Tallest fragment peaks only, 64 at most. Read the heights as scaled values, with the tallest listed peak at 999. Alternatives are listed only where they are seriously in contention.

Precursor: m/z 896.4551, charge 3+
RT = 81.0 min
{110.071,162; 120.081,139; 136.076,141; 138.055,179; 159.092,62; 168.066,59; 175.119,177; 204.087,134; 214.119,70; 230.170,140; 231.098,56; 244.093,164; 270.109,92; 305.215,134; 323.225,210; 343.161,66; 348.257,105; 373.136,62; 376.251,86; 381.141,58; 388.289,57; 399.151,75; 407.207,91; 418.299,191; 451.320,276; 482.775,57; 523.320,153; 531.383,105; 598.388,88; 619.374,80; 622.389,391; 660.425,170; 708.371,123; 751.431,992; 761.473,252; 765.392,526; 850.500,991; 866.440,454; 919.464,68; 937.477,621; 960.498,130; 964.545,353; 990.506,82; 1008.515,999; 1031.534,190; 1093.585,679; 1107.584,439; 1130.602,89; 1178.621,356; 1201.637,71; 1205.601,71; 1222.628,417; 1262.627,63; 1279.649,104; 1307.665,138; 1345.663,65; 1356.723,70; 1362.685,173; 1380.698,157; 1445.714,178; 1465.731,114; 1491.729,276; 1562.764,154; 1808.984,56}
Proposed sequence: [+304.2071]-AFVEVNEEGTEAVAATGSTITMR
Assignment confidence: secure, 99%
Elemental formula: C108[13C]7H188N28[15N]2O41S | Monoisotopic mass: 2686.3445 Da | Error: -0.4 ppm | Cleavages seen: 19 of 22 | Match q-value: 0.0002
Peak labels: immonium F at 120.08, y1 at 175.12, int VN at 214.12, int TE at 231.10, int NE at 244.09, tag ion at 305.22, int EVN at 343.16, a1 at 348.26, int NEE at 373.14, b1 at 376.25, y3 at 407.21, b2 at 523.32, b3 at 622.39, y6 at 708.37, b4 at 751.43, y7 at 765.39, b5 at 850.50, y8 at 866.44, y9-H2O at 919.46, y9 at 937.48, b6 at 964.55, y10-H2O at 990.51, y10 at 1008.52, b7 at 1093.59, y11 at 1107.58, y12 at 1178.62, b8-NH3 at 1205.60, b8 at 1222.63, b9-NH3 at 1262.63, b9 at 1279.65, y13 at 1307.67, b10-H2O at 1362.69, b10 at 1380.70, y15 at 1465.73, b11-H2O at 1491.73, b12-H2O at 1562.76

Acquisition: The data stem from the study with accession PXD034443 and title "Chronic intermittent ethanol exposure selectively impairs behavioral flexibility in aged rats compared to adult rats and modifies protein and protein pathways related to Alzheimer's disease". The biological material was derived from Rattus norvegicus. Conditions of this sample: material: hippocampus; time: young adult (8 weeks old at start); tmt mix: ethanol gavage and water gavage rats; fraction: 16. The peptides result from digestion with trypsin. The spectra were recorded on Q Exactive HF.